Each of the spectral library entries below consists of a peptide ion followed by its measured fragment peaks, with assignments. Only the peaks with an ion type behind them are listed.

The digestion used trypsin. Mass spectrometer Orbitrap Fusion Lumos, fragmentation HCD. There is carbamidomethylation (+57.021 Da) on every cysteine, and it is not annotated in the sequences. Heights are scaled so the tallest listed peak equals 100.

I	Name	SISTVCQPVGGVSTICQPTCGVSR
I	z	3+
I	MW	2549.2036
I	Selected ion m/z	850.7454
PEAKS
m=1578.745;h=8 [y15]
m=1365.630;h=20 [y12]
m=1355.668;h=6 [b14-H2O]
m=1278.598;h=10 [y11]
m=1185.598;h=6 [b12]
m=1177.550;h=18 [y10]
m=1086.529;h=10 [b11]
m=1064.465;h=100 [y9]
m=1047.441;h=10 [y9-NH3]
m=972.486;h=6 [b9]
m=904.434;h=38 [y8]
m=887.935;h=12 [y17(2+)]
m=887.410;h=12 [y8-NH3]
m=886.418;h=6 [y8-H2O]
m=758.357;h=10 [b7-H2O]
m=679.323;h=10 [y6]
m=578.274;h=11 [y5]
m=532.736;h=7 [y9(2+)]
m=497.274;h=7 [internal PVGGVS]
m=488.273;h=6 [b5]
m=470.263;h=17 [b5-H2O]
m=443.715;h=8 [y8-H2O(2+)]
m=418.242;h=9 [y4]
m=410.241;h=10 [internal PVGGV]
m=388.691;h=16 [y7(2+)]
m=371.194;h=14 [b4-H2O]
m=289.098;h=25 [internal CQ]
m=270.146;h=6 [b3-H2O]
m=262.152;h=16 [y2]
m=201.124;h=14 [b2]
m=173.129;h=16 [a2]
m=133.044;h=7 [imm. C(cam)]
How sure: 99%